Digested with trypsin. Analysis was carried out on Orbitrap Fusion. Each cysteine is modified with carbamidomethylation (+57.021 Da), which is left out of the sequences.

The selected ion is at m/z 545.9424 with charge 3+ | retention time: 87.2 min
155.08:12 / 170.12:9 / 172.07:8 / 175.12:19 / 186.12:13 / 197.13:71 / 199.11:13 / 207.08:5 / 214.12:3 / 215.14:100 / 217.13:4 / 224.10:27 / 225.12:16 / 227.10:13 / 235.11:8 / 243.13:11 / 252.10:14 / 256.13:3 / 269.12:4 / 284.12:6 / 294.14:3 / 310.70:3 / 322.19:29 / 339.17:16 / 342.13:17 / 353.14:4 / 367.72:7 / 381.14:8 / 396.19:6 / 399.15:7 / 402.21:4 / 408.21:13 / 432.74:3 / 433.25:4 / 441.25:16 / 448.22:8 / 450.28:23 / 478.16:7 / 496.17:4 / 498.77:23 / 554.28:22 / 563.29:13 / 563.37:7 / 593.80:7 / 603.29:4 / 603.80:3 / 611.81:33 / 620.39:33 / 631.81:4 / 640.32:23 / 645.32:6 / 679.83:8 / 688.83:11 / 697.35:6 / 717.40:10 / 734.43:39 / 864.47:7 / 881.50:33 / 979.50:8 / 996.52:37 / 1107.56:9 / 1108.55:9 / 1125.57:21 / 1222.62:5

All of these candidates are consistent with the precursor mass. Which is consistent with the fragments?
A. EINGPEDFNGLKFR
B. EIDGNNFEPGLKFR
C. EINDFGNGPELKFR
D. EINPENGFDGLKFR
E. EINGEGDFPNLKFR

Answer: A

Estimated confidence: very strong, 99%
Fragment annotation: 155.08 GP internal, 172.07 NG internal, 175.12 y1, 199.11 PE-CO internal, 215.14 a2, 217.13 y3-NH3++, 225.12 b2-H2O, 227.10 PE internal, 243.13 b2, 269.12 NGP internal, 284.12 GPE internal, 310.70 y5++, 322.19 y2, 339.17 b3-H2O, 342.13 PED internal, 367.72 y6++, 396.19 b4-H2O, 399.15 GPED internal, 432.74 y7-NH3++, 433.25 y3-NH3, 441.25 y7++, 450.28 y3, 498.77 y8++, 554.28 y9-H2O++, 563.29 y9++, 563.37 y4, 603.29 y10-NH3++, 611.81 y10++, 620.39 y5, 631.81 y11-NH3++, 640.32 y11++, 688.83 y12-NH3++, 697.35 y12++, 717.40 y6-NH3, 734.43 y6, 864.47 y7-NH3, 881.50 y7, 979.50 y8-NH3, 996.52 y8, 1107.56 y9-H2O, 1108.55 y9-NH3, 1125.57 y9, 1222.62 y10